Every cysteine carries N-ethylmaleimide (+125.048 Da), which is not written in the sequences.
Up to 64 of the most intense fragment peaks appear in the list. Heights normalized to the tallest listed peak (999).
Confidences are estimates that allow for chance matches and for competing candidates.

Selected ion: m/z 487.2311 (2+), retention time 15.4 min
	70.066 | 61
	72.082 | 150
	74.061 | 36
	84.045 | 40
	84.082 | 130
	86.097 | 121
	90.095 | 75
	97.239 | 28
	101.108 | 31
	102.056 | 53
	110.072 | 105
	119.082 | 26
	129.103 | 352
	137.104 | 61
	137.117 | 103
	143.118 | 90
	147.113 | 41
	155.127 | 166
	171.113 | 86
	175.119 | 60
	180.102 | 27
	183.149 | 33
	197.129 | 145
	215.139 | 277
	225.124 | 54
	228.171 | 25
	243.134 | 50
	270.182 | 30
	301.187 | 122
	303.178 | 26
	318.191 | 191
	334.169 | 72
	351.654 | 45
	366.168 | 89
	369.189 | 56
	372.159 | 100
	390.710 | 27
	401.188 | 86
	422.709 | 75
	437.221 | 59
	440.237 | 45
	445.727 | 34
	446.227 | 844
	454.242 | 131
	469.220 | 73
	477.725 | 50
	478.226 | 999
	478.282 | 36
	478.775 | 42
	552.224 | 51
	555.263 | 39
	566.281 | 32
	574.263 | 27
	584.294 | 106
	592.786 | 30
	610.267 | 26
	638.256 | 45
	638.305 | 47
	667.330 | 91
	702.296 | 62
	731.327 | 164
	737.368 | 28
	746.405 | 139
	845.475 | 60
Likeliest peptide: ELM[+15.9949]EHYK[+8.0142] - near certain
Formula: C36[13C]6H64N8[15N]2O14S
Backbone bonds with an ion: 5 of 6
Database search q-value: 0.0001
Protein's organism: Drosophila melanogaster
Residues whose order the peaks leave open: E4-H5
Peak annotations: 155.13: y1; 318.19: y2; 584.29: y4; 731.33: y5; 366.17: y5++; 422.71: y6++; 243.13: b2; 137.12: y1-H2O; 566.28: y4-H2O; 667.33: y5-CH4SO; 334.17: y5-CH4SO++; 390.71: y6-CH4SO++; 225.12: b2-H2O; 372.16: b3-H2O; 638.26: b5-H2O; 102.06: a1; 215.14: a2; 478.23: prec-H2O++; 84.05: immonium E-H2O; 86.10: immonium L/I; 110.07: immonium H

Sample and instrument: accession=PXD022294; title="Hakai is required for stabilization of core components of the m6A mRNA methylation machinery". The material is from Drosophila melanogaster. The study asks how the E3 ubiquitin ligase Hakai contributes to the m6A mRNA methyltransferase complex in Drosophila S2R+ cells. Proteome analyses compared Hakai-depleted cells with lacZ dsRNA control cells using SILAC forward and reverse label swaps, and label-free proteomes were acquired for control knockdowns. Experimental condition: strain: S2R+; material: cells; silac mix: Hakai knockdown (heavy) vs lacZ control knockdown (light), forward. Digested with trypsin. MS2 spectra: HCD, acquired on Q Exactive Plus.